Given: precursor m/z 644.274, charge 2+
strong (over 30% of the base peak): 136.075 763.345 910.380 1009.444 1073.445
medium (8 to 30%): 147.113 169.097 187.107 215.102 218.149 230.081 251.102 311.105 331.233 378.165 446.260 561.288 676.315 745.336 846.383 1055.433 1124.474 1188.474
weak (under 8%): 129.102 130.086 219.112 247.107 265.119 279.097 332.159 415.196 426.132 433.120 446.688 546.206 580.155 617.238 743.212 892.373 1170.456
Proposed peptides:
1) VDYM[+15.9949]SDDDLAK (0.99)
Modified residues: oxidation on M4
Monoisotopic mass: 1286.5336 Da
Matched intensity: 90%
Cleavages seen: 10 of 10
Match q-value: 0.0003
Protein: Polysaccharide export protein (Fjoh_0353, A5FN31)
Protein positions: 35-45
Taxon: Flavobacterium johnsoniae
Neutral mass: 1286.533 Da
Order taken from the database: none
Fragment assignments:
* 129.102 = y1-H2O
* 130.086 = y1-NH3
* 136.075 = imm. Y
* 147.113 = y1
* 187.107 = a2
* 215.102 = b2
* 218.149 = y2
* 251.102 = internal DY-CO
* 279.097 = internal DY
* 311.105 = internal YM[+15.9949]
* 331.233 = y3
* 378.165 = b3
* 426.132 = internal DYM[+15.9949]
* 433.120 = internal SDDD
* 446.260 = y4
* 446.688 = y8-H2O²⁺
* 561.288 = y5
* 676.315 = y6
* 745.336 = y7-H2O
* 763.345 = y7
* 846.383 = y8-CH4SO
* 892.373 = y8-H2O
* 910.380 = y8
* 1009.444 = y9-CH4SO
* 1055.433 = y9-H2O
* 1073.445 = y9
* 1124.474 = y10-CH4SO
* 1170.456 = y10-H2O
* 1188.474 = y10

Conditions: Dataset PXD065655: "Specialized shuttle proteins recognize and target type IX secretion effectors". Sample source (organism): Flavobacterium johnsoniae. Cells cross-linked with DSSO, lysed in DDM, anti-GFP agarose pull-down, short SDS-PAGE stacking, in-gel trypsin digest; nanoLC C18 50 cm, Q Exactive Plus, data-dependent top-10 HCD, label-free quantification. Sample details: strain: CJ1827 (streptomycin-resistant derivative of ATCC 17061); material: cell lysate; medium: Casitone Yeast Extract (CYE); extract: anti-GFP co-immunoprecipitation after DSSO cross-linking. Protease for the digest: trypsin. Instrument used: Q Exactive Plus. Processing: isotope clusters collapsed and converted to charge 1; other peaks left as measured.